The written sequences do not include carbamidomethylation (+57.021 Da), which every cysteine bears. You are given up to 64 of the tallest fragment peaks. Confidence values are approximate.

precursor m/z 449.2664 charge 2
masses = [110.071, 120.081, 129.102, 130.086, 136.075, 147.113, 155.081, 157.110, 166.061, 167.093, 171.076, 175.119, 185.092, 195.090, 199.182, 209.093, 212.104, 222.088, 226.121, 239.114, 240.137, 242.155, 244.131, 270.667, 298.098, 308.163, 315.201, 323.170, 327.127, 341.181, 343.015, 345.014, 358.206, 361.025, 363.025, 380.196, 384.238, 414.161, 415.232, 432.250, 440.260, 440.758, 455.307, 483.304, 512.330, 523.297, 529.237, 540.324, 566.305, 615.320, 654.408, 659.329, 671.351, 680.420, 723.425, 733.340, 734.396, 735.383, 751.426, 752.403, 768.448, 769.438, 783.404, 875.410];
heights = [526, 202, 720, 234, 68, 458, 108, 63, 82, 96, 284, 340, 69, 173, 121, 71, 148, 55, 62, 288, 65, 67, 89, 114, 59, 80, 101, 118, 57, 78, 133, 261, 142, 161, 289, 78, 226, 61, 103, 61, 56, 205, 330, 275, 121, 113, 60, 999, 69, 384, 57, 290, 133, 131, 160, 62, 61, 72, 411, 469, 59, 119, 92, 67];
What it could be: {"RLNVGPNK": 0.98}
PTMs: none; Elemental formula: C38H68N14O11; Monoisotopic mass: 896.5192 Da; Mass error: -1.1 ppm; Intensity explained: 44%; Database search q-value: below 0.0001; Protein match: Collagen alpha-3(VI) chain (COL6A3, E1BB91); Residues: 1464-1471; Observed mass: 896.518 Da; Order taken from the database: R1-N3, P6-N7
Annotated peaks: 147.11 y1, 358.21 y3, 415.23 y4, 384.24 b3, 483.30 b4, 242.16 b4++, 540.32 b5, 270.67 b5++, 751.43 b7, 129.10 y1-H2O, 130.09 y1-NH3, 244.13 y2-NH3, 341.18 y3-NH3, 523.30 b5-NH3, 734.40 b7-NH3, 455.31 a4, 512.33 a5, 723.43 a7, 440.26 precursor-H2O++, 440.76 precursor-NH3++

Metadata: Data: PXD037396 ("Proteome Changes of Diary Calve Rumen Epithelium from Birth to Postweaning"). Source species: Bos taurus. Experimental condition: strain: Holstein; material: rumen epithelium. The digest was prepared with trypsin. Spectra from Q Exactive HF, fragmentation method HCD.